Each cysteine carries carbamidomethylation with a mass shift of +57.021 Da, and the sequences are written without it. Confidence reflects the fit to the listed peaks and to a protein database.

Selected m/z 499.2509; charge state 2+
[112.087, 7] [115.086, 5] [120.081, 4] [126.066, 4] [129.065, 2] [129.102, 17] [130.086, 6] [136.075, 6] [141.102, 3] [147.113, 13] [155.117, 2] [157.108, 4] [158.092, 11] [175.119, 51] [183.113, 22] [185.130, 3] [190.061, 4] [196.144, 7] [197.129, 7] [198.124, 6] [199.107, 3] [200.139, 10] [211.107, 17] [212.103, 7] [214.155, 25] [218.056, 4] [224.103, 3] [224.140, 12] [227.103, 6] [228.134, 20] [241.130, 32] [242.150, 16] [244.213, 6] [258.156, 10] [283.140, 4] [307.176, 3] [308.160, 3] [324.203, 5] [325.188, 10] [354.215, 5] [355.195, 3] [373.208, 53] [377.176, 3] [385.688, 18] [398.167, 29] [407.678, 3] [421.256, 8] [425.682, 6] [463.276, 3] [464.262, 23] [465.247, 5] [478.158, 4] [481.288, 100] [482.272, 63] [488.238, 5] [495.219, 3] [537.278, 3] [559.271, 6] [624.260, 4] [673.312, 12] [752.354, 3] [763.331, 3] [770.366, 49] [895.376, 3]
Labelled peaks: {"147.113": "y1 +K", "373.208": "y3 +PE", "488.238": "y4 +D", "559.271": "y5 +A", "673.312": "y6 +N", "770.366": "y7 +P", "385.688": "y7²⁺", "228.134": "b2 +LN", "325.188": "b3 +P", "129.102": "y1-H2O", "130.086": "y1-NH3", "355.195": "y3-H2O", "752.354": "y7-H2O", "377.176": "y7-NH3²⁺", "211.107": "b2-NH3", "307.176": "b3-H2O", "308.160": "b3-NH3", "200.139": "a2", "283.140": "int. PNA", "398.167": "int. PNAD", "495.219": "int. PNADP", "624.260": "int. PNADPE"}
Proposed peptide: LNPNADPEK, 99%
Modifications: none
Calculated mass: 996.4876 Da
Matched intensity: 37%
From protein: Uncharacterized protein (EHI_092080, C4LUX3)
Position in protein: 308-316
Species: Entamoeba histolytica
Precursor neutral mass: 996.487 Da
Order taken from the database: L1-N2, P7-E8

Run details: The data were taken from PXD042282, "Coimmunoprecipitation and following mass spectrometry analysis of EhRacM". Species sampled: Entamoeba histolytica HM-1:IMSS. The sample: strain: HM-1:IMSS; material: trophozoites; genotype: HA-EhRacM overexpression; treatment: DSP crosslinking; medium: BIS medium; extract: anti-HA co-immunoprecipitation eluate. enzyme=trypsin. Source instrument: Orbitrap Fusion Lumos.